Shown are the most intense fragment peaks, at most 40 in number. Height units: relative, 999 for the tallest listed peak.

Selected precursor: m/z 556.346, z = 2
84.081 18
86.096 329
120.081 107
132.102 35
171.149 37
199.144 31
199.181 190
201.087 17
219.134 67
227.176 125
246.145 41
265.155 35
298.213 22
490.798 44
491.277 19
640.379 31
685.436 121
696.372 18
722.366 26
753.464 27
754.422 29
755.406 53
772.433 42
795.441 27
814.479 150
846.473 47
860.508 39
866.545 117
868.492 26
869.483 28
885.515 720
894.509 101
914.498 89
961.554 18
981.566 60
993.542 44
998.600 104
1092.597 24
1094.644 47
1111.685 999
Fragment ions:
132.102 y1 +L
246.145 y2 +N
685.436 y6
814.479 y7 +E
885.515 y8 +A
998.600 y9 +L
227.176 b2 +LL
298.213 b3 +A
640.379 b6 +EGR
753.464 b7 +L
866.545 b8 +L
490.798 b9²⁺ +N
868.492 y8-NH3
981.566 y9-NH3
199.181 a2
1111.685 precursor
201.087 internal AE
86.096 imm L/I
Match: LLAEGRLLNL, 99%
Mods: none
Formula: C50H90N14O14
Measured neutral mass: 1110.677 Da
Order not shown by the fragments: G5-R6

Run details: Sample species: Homo sapiens. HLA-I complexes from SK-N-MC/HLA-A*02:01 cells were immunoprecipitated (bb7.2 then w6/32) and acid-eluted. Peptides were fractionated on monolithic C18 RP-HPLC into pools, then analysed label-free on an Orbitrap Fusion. Sample conditions: run type: fraction series; strain: SK-N-MC expressing HLA-A*02:01; material: cells; health: Ewing sarcoma; treatment: untreated; extract: HLA class I peptides (bb7.2 immunoprecipitation); fraction: 1. A protease was not used on the sample before the peptides were measured. Spectra from Orbitrap Fusion.